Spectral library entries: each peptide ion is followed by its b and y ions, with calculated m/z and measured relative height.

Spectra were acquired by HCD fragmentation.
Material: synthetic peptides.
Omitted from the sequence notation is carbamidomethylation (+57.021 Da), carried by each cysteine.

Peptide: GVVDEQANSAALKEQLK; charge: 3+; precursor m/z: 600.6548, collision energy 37
147.113 38 y1
157.097 100 b2
256.166 18 b3
260.197 24 y2
371.193 7 b4
379.742 3 y6²⁺
388.255 20 y3
415.261 3 y7²⁺
450.779 3 y8²⁺
494.295 14 y9²⁺
517.298 51 y4
551.317 17 y10²⁺
586.835 25 y11²⁺
645.393 52 y5
650.865 8 y12²⁺
715.386 13 y13²⁺
758.477 37 y6
772.899 22 y14²⁺
822.434 8 y15²⁺
829.514 57 y7
900.551 36 y8
987.583 46 y9
1101.626 42 y10
1172.663 35 y11
1300.722 3 y12

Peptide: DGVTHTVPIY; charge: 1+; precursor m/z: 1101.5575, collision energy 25
392.218 2 y3
491.286 1 y4
510.231 8 b5
611.278 24 b6
710.347 100 b7
729.393 4 y6
807.400 2 b8
830.441 2 y7
920.484 11 b9
986.531 3 y9

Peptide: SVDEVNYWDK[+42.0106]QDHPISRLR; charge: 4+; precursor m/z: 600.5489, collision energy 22
187.108 22 b2
302.135 5 b3
371.240 1 y6²⁺
431.177 5 b4
431.246 1 y10³⁺
439.770 4 y7²⁺
469.588 2 y11³⁺
497.283 2 y8²⁺
530.246 2 b5
531.615 8 y12³⁺
561.312 2 y9²⁺
585.969 10 y13³⁺
623.983 28 y14³⁺
646.365 5 y10²⁺
657.006 24 y15³⁺
700.020 8 y16³⁺
703.879 17 y11²⁺
738.363 100 y17³⁺
771.385 1 y18³⁺
796.918 26 y12²⁺
807.352 2 b7
878.450 13 y13²⁺
935.471 26 y14²⁺
985.006 9 y15²⁺

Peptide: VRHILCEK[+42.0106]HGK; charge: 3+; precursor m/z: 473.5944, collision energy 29
147.113 19 y1
197.121 11 b3²⁺
204.134 21 y2
253.664 27 b4²⁺
256.153 6 y4²⁺
256.177 7 b2
310.206 18 b5²⁺
341.193 25 y3
390.221 15 b6²⁺
393.236 100 b3
400.690 21 y6²⁺
454.742 2 b7²⁺
457.232 26 y7²⁺
506.320 91 b4
511.299 24 y4
513.774 6 y8²⁺
539.795 8 b8²⁺
582.303 10 y9²⁺
608.324 8 b9²⁺
619.404 25 b5
636.835 11 b10²⁺
640.341 31 y5
660.354 6 y10²⁺
800.372 87 y6
908.477 6 b7
913.456 24 y7
1078.583 9 b8

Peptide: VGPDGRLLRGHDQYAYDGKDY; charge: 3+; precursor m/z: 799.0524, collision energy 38
157.097 10 b2
182.081 13 y1
297.108 8 y2
369.177 2 b4
416.180 11 y7²⁺
425.203 7 y3
482.225 7 y4
579.828 8 b11²⁺
582.299 5 b6
637.342 100 b12²⁺
701.371 19 b13²⁺
782.903 13 b14²⁺
808.468 2 b8
818.421 20 b15²⁺
899.953 10 b16²⁺
957.466 39 b17²⁺
985.479 3 y16²⁺
985.977 13 b18²⁺

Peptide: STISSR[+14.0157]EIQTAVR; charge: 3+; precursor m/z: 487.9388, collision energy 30
175.119 5 y1
189.087 12 b2
345.224 1 y3
446.272 9 y4
537.307 12 y9²⁺
574.331 7 y5
580.823 100 y10²⁺
637.365 100 y11²⁺
687.415 2 y6
687.889 7 y12²⁺
775.394 2 b7
816.457 3 y7